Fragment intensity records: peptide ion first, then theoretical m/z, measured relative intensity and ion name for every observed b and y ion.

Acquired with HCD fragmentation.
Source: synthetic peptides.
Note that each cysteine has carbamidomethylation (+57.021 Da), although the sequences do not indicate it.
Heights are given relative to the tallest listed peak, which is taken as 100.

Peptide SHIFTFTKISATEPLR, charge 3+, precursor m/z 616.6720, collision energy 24
175.119 <3> y1
225.098 <22> b2
243.129 <2> b4++
338.182 <12> b3
385.256 <4> y3
387.211 <1> y7++
481.758 <2> b8++
485.251 <2> b4
507.801 <2> y9++
514.298 <2> y4
538.300 <10> b9++
558.325 <1> y10++
581.816 <3> b10++
586.298 <3> b5
615.346 <8> y5
617.335 <100> b11++
682.383 <6> y12++
686.383 <6> y6
733.367 <3> b6
755.917 <24> y13++
773.415 <19> y7
780.906 <2> b14++
812.459 <28> y14++
834.414 <4> b7
886.499 <7> y8
962.509 <3> b8

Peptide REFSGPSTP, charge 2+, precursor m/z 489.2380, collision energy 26
116.071 <75> y1
217.118 <10> y2
337.666 <3> b6++
520.251 <5> b4
577.273 <36> b5
761.358 <19> b7
862.405 <100> b8

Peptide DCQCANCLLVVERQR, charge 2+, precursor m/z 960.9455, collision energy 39
175.119 <78> y1
276.065 <100> b2
303.178 <36> y2
404.123 <36> b3
459.279 <25> y3
506.817 <10> y8++
564.154 <20> b4
588.321 <12> y4
635.191 <9> b5
687.390 <15> y5
786.458 <13> y6
903.432 <36> y14++
909.265 <17> b7

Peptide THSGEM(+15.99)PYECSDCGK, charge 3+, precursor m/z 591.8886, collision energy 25
204.134 <9> y2
239.114 <11> b2
330.126 <51> b6++
378.653 <12> b7++
460.184 <24> b8++
512.210 <19> b5
558.210 <68> y9++
566.224 <17> y5
659.245 <100> b6
726.255 <68> y6
855.297 <86> y7
1115.413 <19> y9

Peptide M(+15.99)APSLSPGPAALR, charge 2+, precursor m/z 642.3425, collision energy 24
175.119 <2> y1
219.080 <21> b2
288.203 <2> y2
316.133 <2> b3
341.206 <1> y7++
359.240 <1> y3
384.722 <1> y8++
403.165 <3> b4
516.249 <6> b5
527.330 <1> y5
533.306 <100> y11++
568.825 <2> y12++
584.352 <2> y6
603.281 <10> b6
681.404 <42> y7
768.436 <28> y8
881.520 <6> y9
925.445 <1> b10
968.552 <5> y10
996.482 <1> b11
1065.605 <41> y11
1109.566 <1> b12
1136.642 <1> y12

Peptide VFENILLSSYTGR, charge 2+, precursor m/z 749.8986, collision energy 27
175.119 <1> y1
232.140 <5> y2
247.144 <24> b2
333.188 <5> y3
376.187 <8> b3
490.230 <16> b4
496.251 <8> y4
583.283 <21> y5
603.314 <24> b5
626.830 <1> y11++
670.315 <70> y6
700.364 <3> y12++
716.398 <9> b6
783.400 <70> y7
829.482 <4> b7
896.484 <100> y8
916.514 <1> b8
1003.546 <1> b9
1009.568 <14> y9
1123.611 <19> y10
1252.653 <21> y11
1399.722 <2> y12

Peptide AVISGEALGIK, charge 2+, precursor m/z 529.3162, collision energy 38
147.113 <19> y1
171.113 <64> b2
260.197 <10> y2
284.197 <7> b3
317.218 <52> y3
371.229 <1> b4
387.721 <1> y8++
430.302 <30> y4
501.340 <25> y5
557.293 <1> b6
628.330 <14> b7
630.382 <6> y6
687.404 <39> y7
741.414 <2> b8
774.436 <100> y8
887.520 <36> y9
986.588 <1> y10

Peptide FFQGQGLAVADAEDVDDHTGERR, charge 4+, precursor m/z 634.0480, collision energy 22
166.114 <1> y2++
295.144 <11> b2
331.220 <1> y2
378.199 <3> y6++
423.203 <6> b3
435.712 <4> y7++
443.532 <1> y11+++
467.211 <4> y12+++
480.224 <1> b4
493.226 <2> y8++
505.554 <7> y13+++
529.233 <20> y14+++
542.760 <6> y9++
562.256 <23> y15+++
585.935 <9> y16+++
600.274 <15> y10++
608.283 <4> b5
618.332 <1> y5
623.629 <1> y17+++
642.636 <3> y18+++
664.795 <25> y11++
665.304 <29> b6
685.323 <2> y19+++
700.313 <23> y12++
704.330 <7> y20+++
747.016 <16> y21+++
755.391 <2> y6
757.827 <73> y13++
778.388 <13> b7
793.346 <100> y14++
796.039 <2> y22+++
842.880 <32> y15++
849.425 <32> b8
870.418 <2> y7
878.398 <27> y16++
934.940 <2> y17++
948.494 <7> b9
963.451 <3> y18++
1019.531 <1> b10
1134.558 <1> b11

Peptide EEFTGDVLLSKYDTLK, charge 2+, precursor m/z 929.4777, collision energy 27
147.113 <25> y1
259.092 <52> b2
260.197 <10> y2
361.245 <28> y3
406.161 <22> b3
476.271 <15> y4
507.209 <12> b4
564.230 <3> b5
590.353 <7> y10++
639.335 <25> y5
647.866 <5> y11++
676.377 <20> y12++
679.257 <17> b6
726.901 <50> y13++
767.430 <22> y6
778.325 <21> b7
800.435 <100> y14++
854.462 <88> y7
864.956 <15> y15++
891.409 <24> b8
967.546 <75> y8
1004.494 <14> b9
1080.630 <92> y9
1091.526 <3> b10
1179.698 <39> y10
1219.620 <2> b11
1294.725 <22> y11
1351.747 <65> y12
1382.684 <5> b12
1452.794 <43> y13
1497.711 <15> b13
1598.758 <6> b14
1599.863 <15> y14
1711.843 <8> b15

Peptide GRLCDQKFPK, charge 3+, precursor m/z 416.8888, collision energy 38
147.113 <32> y1
196.121 <1> y3++
214.130 <39> b2
244.166 <76> y2
260.168 <1> y4++
301.639 <1> b5++
327.214 <20> b3
391.234 <19> y3
487.245 <21> b4
503.250 <12> b8++
519.329 <4> y4
602.271 <100> b5
730.330 <19> b6
858.425 <7> b7

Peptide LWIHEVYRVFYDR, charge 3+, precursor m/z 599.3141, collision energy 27
175.119 <7> y1
300.171 <31> b2
340.182 <1> b5++
413.255 <2> b3
428.227 <1> y6++
453.209 <1> y3
509.759 <2> y7++
549.298 <2> b8++
550.314 <2> b4
559.293 <6> y8++
598.832 <9> b9++
623.814 <20> y9++
672.367 <1> b10++
679.356 <1> b5
692.344 <67> y10++
699.346 <1> y5
748.886 <100> y11++
753.898 <1> b11++
811.412 <4> b12++
841.926 <14> y12++

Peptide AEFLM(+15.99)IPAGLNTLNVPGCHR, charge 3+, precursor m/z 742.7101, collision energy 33
175.119 <11> y1
201.087 <21> b2
312.178 <3> y2
313.645 <12> y5++
348.155 <19> b3
461.239 <6> b4
472.209 <1> y3
529.230 <5> y4
608.275 <12> b5
626.283 <100> y5
669.341 <1> y12++
704.859 <1> y13++
721.359 <6> b6
725.351 <13> y6
753.386 <31> y14++
809.928 <5> y15++
839.394 <35> y7
883.445 <1> y16++
939.987 <1> y17++
946.470 <2> b9
952.478 <11> y8
1053.526 <9> y9
1059.554 <1> b10
1167.569 <10> y10
1280.653 <1> y11
1337.674 <4> y12
1408.711 <1> y13
1505.764 <5> y14

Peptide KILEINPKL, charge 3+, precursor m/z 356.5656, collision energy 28
132.102 <21> y1
179.128 <15> y3++
242.186 <8> b2
260.197 <37> y2
355.270 <16> b3
357.250 <100> y3
471.293 <21> y4
484.313 <43> b4
584.377 <4> y5
597.397 <15> b5

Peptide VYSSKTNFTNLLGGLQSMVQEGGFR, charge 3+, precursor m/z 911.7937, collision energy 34
175.119 <31> y1
263.139 <38> b2
379.209 <7> y3
436.230 <44> y4
565.273 <33> y5
571.777 <20> b10++
628.320 <21> b11++
693.331 <49> y6
780.389 <8> b7
792.400 <54> y7
923.440 <42> y8
927.457 <11> b8
1010.472 <100> y9
1028.505 <8> b9
1138.531 <72> y10
1142.548 <18> b10
1251.615 <12> y11
1255.632 <16> b11
1308.636 <26> y12
1365.658 <83> y13
1478.742 <16> y14